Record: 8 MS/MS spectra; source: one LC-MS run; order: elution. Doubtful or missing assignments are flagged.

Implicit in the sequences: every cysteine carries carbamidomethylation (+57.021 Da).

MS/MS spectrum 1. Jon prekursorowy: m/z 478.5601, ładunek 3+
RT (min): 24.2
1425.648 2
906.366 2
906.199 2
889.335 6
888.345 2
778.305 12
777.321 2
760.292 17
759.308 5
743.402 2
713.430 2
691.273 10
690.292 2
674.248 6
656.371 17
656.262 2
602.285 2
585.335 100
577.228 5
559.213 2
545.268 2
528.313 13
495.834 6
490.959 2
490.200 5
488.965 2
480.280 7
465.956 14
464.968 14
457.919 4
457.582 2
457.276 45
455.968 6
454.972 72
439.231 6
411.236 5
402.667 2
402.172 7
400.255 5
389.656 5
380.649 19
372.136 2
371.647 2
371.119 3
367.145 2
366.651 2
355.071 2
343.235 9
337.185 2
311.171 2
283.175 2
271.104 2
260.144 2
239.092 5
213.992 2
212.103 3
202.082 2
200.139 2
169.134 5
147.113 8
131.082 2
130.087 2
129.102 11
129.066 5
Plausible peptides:
- KMN[+0.9840]DSNSAGAGGPVK - 0.99
Modified residues: deamidation on N3; Calculated monoisotopic mass: 1432.6616 Da; Bonds covered: 11 of 14
What each peak is: y7 (585.335), y5 (457.276), b7-H2O++ (380.649), b7-H2O (760.292), y8 (656.371), y6 (528.313), b7 (778.305), y1-H2O (129.102), b6 (691.273), y3 (343.235), y1 (147.113), b6-NH3 (674.248), b9-NH3 (889.335), internal AG (129.066), y4 (400.255), b5 (577.228), b4 (490.200), b7++ (389.656), internal GGP (212.103), b9 (906.366), y9 (743.402), b9-H2O (888.345), internal SN (202.082), b2 (260.144), b5-H2O (559.213), y1-NH3 (130.087), internal GGPV (311.171)

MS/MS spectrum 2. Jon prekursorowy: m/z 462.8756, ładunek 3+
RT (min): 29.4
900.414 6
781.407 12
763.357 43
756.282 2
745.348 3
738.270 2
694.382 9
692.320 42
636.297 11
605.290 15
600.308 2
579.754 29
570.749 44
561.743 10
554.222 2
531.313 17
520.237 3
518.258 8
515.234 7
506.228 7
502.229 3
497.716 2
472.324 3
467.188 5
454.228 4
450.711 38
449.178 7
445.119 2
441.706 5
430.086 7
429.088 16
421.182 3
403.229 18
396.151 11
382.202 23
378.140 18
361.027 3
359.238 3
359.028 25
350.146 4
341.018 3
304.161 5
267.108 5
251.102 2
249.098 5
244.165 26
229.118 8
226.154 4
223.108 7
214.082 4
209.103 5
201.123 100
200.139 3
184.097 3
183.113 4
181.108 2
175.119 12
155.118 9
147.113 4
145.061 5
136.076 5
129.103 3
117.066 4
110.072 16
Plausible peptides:
- N[+0.9840]IEEHASSDVER - 0.99
Modified residues: deamidation on N1; Calculated monoisotopic mass: 1385.6059 Da; Bonds covered: 11 of 11
What each peak is: a2 (201.123), y10-H2O++ (570.749), y7 (763.357), y6 (692.320), y8++ (450.711), y10++ (579.754), internal EEH-H2O (378.140), y3 (403.229), imm(H) (110.072), y5 (605.290), y1 (175.119), y11++ (636.297), internal EEH (396.151), b2 (229.118), y4 (518.258), y9++ (515.234), y9-H2O++ (506.228), y8 (900.414), y2 (304.161), internal HA (209.103), internal EH-H2O (249.098), internal EEHA (467.188), internal EH (267.108), y8-H2O++ (441.706), y7-H2O (745.348), internal HA-CO (181.108)

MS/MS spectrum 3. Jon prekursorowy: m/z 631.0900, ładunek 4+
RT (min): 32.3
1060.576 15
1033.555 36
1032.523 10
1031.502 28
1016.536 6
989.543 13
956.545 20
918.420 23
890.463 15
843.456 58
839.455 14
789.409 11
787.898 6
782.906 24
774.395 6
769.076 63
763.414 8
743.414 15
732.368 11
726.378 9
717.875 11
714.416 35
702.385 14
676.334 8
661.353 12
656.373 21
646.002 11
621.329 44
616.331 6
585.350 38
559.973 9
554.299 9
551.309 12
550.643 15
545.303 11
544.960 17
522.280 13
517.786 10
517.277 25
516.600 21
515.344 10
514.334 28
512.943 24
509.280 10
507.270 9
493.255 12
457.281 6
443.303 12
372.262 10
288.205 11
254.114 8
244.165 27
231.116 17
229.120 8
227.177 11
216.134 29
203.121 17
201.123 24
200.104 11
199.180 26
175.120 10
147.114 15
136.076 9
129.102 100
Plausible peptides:
- SKGEGRPPEKPSSNLLEEAAAKPK selected as M+1 - 0.90
Modified residues: none; Calculated monoisotopic mass: 2519.3344 Da; Bonds covered: 11 of 23
What each peak is: y1-H2O (129.102), y22+++ (769.076), y8 (843.456), y7 (714.416), b2 (216.134), y5 (514.334), y2 (244.165), b15++ (782.906), y9 (956.545), y1 (147.114), b16++ (839.455), b15+++ (522.280), y4 (443.303), b18+++ (646.002), y3 (372.262), b14++ (726.378), b16+++ (559.973), b15-NH3++ (774.395)

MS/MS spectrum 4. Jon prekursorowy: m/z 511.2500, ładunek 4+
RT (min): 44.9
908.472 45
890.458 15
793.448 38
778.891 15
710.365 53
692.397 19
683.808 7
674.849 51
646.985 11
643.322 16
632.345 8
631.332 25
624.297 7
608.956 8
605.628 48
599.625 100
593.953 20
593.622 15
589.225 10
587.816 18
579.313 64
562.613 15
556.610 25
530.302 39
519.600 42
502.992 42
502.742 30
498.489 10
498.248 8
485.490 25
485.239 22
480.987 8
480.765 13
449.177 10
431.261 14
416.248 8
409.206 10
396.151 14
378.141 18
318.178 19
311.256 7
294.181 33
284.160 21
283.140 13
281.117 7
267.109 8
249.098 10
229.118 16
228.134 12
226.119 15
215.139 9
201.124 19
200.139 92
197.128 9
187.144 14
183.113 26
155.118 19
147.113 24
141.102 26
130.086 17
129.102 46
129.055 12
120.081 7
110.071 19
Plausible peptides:
- NIEEHASSDVERMILGNK - 0.90
Modified residues: none; Calculated monoisotopic mass: 2040.9899 Da; Bonds covered: 14 of 17
What each peak is: a2 (200.139), y13++ (710.365), y12++ (674.849), y16+++ (605.628), y1-H2O (129.102), y14+++ (519.600), y9++ (530.302), y11++ (631.332), y1 (147.113), internal VE-CO (201.124), y3 (318.178), imm(H) (110.071), internal EEH-H2O (378.141), y10++ (587.816), y1-NH3 (130.086), internal VE (229.118), y17+++ (643.322), y15+++ (562.613), y14++ (778.891), y4 (431.261), internal EEH (396.151), y8++ (480.765), b2 (228.134), internal EH-H2O (249.098), internal EH (267.109), y7++ (416.248)

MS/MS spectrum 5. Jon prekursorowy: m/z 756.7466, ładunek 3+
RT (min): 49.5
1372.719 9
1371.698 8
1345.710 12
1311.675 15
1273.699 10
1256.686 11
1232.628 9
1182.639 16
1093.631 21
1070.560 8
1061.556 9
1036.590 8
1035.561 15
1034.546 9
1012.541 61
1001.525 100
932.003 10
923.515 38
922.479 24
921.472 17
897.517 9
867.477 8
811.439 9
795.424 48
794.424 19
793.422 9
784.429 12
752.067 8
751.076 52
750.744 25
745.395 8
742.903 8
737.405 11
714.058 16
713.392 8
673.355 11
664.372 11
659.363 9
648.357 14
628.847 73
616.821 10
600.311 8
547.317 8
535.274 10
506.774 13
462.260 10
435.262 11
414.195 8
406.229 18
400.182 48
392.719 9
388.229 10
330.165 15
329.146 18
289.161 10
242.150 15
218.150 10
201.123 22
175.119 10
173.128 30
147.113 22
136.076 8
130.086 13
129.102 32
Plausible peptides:
- ERGEKLAIDYGIKFLETSAK - 0.99
Modified residues: none; Calculated monoisotopic mass: 2267.2161 Da; Bonds covered: 14 of 19
What each peak is: y11++ (628.847), b9 (1012.541), p-NH3+++ (751.076), y7 (795.424), y8 (923.515), y1-H2O (129.102), p-H2O+++ (750.744), y1 (147.113), y2-NH3 (201.123), y10 (1093.631), y4 (406.229), y6 (648.357), y1-NH3 (130.086), b9++ (506.774), b7 (784.429), b12 (1345.710), y11 (1256.686), b12++ (673.355), b13++ (737.405), y8++ (462.260), b11++ (616.821), b16++ (932.003), y5 (535.274), y2 (218.150), b19++ (1061.556), b7++ (392.719), b11 (1232.628), b8 (897.517), y9 (1036.590), y12 (1371.698), b5 (600.311), imm(Y) (136.076), y13++ (742.903), b15++ (867.477), y10++ (547.317), b6 (713.392)

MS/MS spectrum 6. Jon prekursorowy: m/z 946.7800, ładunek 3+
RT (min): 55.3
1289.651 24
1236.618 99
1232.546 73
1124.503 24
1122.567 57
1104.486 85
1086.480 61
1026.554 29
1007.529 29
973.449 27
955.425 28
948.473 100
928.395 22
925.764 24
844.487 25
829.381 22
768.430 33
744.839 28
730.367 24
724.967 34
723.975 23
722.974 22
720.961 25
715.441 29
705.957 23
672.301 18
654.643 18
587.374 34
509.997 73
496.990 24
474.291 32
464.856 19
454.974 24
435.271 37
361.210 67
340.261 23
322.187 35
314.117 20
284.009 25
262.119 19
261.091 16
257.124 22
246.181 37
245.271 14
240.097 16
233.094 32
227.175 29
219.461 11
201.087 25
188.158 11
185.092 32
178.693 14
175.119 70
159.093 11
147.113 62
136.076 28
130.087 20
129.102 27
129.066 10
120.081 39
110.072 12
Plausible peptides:
- EMAEIRDQMQQQ[+0.9840]LNDYEQLLDVK - 0.35
- EMAEIRDQMQQ[+0.9840]QLNDYEQLLDVK - 0.35
- EMAEIRDQMQQQLNDYEQLLDVK selected as M+1 - 0.20
- EMAEIRDQMQQQLN[+0.9840]DYEQLLDVK - 0.05
What each peak is, taking the likeliest candidate: y10 (1236.618), b9 (1104.486), b10 (1232.546), y3 (361.210), y1 (147.113), b9-H2O (1086.480), y9 (1122.567), y2 (246.181), y5 (587.374), a2 (233.094), y4 (474.291), internal LL (227.175), y6 (715.441), y8 (1007.529), b8-H2O (955.425), imm(Y) (136.076), y1-H2O (129.102), b8 (973.449), y7 (844.487), internal AE (201.087), b6 (730.367), y21++ (1289.651), internal QQ (257.124), b3-H2O (314.117), y1-NH3 (130.087), b11-NH3++ (672.301), b2 (261.091)

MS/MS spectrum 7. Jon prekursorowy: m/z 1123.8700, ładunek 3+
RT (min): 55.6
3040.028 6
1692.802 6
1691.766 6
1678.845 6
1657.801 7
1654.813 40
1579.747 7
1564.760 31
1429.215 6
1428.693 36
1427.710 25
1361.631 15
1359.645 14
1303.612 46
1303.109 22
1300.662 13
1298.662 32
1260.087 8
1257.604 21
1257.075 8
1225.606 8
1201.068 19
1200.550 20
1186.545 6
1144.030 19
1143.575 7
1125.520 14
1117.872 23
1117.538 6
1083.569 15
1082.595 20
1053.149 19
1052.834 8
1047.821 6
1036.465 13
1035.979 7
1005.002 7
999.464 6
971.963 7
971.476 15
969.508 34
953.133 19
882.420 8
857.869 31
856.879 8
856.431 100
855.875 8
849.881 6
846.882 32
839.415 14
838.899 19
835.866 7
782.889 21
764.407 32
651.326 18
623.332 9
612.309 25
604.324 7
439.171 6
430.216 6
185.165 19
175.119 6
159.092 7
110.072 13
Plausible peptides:
- VIWDHLSTMYDMQALHESEILPFPNPER selected as M+1 - 0.60
- VIWDHLSTMYDMQ[+0.9840]ALHESEILPFPNPER - 0.30
What each peak is, taking the likeliest candidate: y7 (856.431), y22++ M+1 (1303.612), y8 (969.508), y11 (1298.662), b6 (764.407), y13 (1564.760), y5 (612.309), y12 (1427.710), p-NH3+++ (1117.872), y22++ (1303.109), y13++ (782.889), b20++ (1200.550), y9 (1082.595), b19++ (1144.030), a2 (185.165), b5 (651.326), b11 (1361.631), y7-NH3 (839.415), y23++ (1359.645), imm(H) (110.072), a5 (623.332), b21++ (1257.075), b17++ (1035.979), imm(W) (159.092), y1 (175.119), p-H2O+++ (1117.538), b14 (1691.766), internal WDH (439.171)

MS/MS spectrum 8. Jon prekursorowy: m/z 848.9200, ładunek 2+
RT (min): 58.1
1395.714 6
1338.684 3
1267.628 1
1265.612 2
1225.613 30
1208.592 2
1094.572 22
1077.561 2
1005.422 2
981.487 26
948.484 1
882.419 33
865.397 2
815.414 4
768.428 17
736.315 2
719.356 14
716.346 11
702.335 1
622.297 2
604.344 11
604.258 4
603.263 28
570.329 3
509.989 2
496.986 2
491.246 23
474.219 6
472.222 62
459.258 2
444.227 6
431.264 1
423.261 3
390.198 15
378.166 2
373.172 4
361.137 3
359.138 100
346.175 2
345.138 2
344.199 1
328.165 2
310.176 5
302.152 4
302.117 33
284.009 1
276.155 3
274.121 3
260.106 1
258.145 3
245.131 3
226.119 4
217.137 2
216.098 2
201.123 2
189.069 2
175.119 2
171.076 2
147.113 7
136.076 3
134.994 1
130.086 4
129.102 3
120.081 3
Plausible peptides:
- [+42.0106]-GAMGIMLVYDITNEK - 0.99
Modified residues: acetylation on the N-terminus; Calculated monoisotopic mass: 1695.8212 Da; Bonds covered: 12 of 14
What each peak is: b4 (359.138), b5 (472.222), b3 (302.117), y7 (882.419), y10 (1225.613), b6 (603.263), y8 (981.487), y4 (491.246), y9 (1094.572), y3 (390.198), y6 (719.356), b7 (716.346), y1 (147.113), a5 (444.227), y4-NH3 (474.219), y12 (1395.714), y3-NH3 (373.172), b8 (815.414), internal MGI (302.152), y1-NH3 (130.086), y1-H2O (129.102), y2 (276.155), imm(Y) (136.076), internal IM (245.131), y11 (1338.684), y2-H2O (258.145), a3 (274.121), b2 (171.076), y7-NH3 (865.397), internal IM-CO (217.137), internal VYD (378.166), y10-NH3 (1208.592), internal TN (216.098), internal MG (189.069), internal TNE (345.138), internal MLV (344.199), internal AMG (260.106), y6-NH3 (702.335)

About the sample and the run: Taxon: Homo sapiens. Protease used: trypsin. MS/MS fragmentation: HCD.